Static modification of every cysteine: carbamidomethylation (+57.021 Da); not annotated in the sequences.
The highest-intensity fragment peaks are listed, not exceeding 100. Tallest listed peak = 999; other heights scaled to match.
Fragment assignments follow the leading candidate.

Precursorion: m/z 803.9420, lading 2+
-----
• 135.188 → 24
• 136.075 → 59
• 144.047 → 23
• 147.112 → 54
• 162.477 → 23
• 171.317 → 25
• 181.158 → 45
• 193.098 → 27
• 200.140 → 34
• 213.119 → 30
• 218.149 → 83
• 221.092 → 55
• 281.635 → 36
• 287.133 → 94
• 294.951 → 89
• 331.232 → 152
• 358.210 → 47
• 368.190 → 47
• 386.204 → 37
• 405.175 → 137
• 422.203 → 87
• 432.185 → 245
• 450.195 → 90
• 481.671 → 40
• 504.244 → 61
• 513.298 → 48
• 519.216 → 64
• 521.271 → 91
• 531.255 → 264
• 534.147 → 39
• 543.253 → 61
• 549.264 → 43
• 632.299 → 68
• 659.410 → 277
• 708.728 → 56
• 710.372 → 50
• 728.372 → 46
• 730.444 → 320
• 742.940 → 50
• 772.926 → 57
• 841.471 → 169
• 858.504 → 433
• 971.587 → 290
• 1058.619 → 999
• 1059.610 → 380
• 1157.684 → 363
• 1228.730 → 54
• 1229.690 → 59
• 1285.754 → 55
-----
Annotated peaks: [(147.112, "y1"), (218.149, "y2"), (331.232, "y3"), (659.410, "y7"), (730.444, "y8"), (858.504, "y9"), (971.587, "y10"), (1058.619, "y11"), (1157.684, "y12"), (1228.730, "y13"), (1285.754, "y14"), (221.092, "b2"), (450.195, "b5"), (549.264, "b6"), (200.140, "y2-H2O"), (841.471, "y9-NH3"), (432.185, "b5-H2O"), (531.255, "b6-H2O"), (193.098, "a2"), (422.203, "a5"), (521.271, "a6"), (287.133, "internal-GTGA"), (136.075, "immonium Y")]
Likeliest peptide: YGTGAVSIQAGSALLAK - high, 99%
PTMs: none | Calculated monoisotopic mass: 1605.8726 Da | Precursor error: -2.0 ppm | Explained intensity: 73% | Cleavages seen: 12 of 16 | Protein match: Minichromosome maintenance domain-containing protein 2 (MCMDC2, Q4G0Z9) | Residues: 388-404 | Order taken from the database: Y1-G2, G11-L14

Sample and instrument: The sample is from Homo sapiens. Digestion was done with trypsin. The spectra were recorded with HCD fragmentation.